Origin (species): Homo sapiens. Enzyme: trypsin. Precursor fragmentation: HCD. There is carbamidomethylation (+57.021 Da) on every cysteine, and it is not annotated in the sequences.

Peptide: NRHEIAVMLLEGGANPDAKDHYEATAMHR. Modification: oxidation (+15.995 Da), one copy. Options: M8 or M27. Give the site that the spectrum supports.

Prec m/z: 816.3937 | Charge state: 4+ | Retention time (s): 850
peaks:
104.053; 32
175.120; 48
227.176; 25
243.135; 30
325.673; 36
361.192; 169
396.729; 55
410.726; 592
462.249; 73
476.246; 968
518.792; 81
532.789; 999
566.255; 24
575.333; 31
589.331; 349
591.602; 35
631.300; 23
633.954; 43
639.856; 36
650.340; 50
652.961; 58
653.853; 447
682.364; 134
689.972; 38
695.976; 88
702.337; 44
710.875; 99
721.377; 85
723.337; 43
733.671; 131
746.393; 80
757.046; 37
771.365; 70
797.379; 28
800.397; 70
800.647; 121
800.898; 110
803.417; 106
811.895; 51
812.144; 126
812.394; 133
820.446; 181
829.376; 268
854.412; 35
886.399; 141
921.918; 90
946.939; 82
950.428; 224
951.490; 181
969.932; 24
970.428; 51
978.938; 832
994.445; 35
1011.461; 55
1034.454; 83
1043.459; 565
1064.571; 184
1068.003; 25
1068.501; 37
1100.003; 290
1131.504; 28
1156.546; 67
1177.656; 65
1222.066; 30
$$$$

Site: M27. Peptide: NRHEIAVMLLEGGANPDAKDHYEATAM[+15.9949]HR. Putting the modification on M27 matches b8++ at 476.246, b9++ at 532.789 and y18++ at 978.938; putting it on M8 does not.

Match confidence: confident
Fragment matches:
104.053,immonium M
175.120,y1
227.176,internal-LL
243.135,internal-EI
325.673,b5++
361.192,b6++
410.726,b7++
476.246,b8++
532.789,b9++
566.255,y9++
589.331,b10++
631.300,y5
633.954,y17+++
650.340,b5
652.961,y18+++
653.853,b11++
682.364,b12++
695.976,y19+++
702.337,y6
710.875,b13++
721.377,b6
723.337,y12++
733.671,y20+++
746.393,b14++
757.046,b21+++
771.365,y21+++
797.379,y14-CH4SO++
800.397,p-CH4SO++++
800.647,p-CH4SO++++ isotope
800.898,p-CH4SO++++ 2nd isotope
803.417,b15++
811.895,p-H2O++++
812.144,p-NH3++++
812.394,p-NH3++++ isotope
820.446,b7
829.376,y14++
854.412,b23+++
886.399,y15++
921.918,y16++
946.939,y18-CH4SO++
950.428,y17++
951.490,b8
969.932,y18-H2O++
970.428,y18-NH3++
978.938,y18++
994.445,y8
1011.461,y19-CH4SO++
1034.454,y19-H2O++
1043.459,y19++
1064.571,b9
1068.003,y20-CH4SO++
1068.501,y20-CH4SO++ isotope
1100.003,y20++
1131.504,y9
1156.546,y21++
1177.656,b10
1222.066,y22++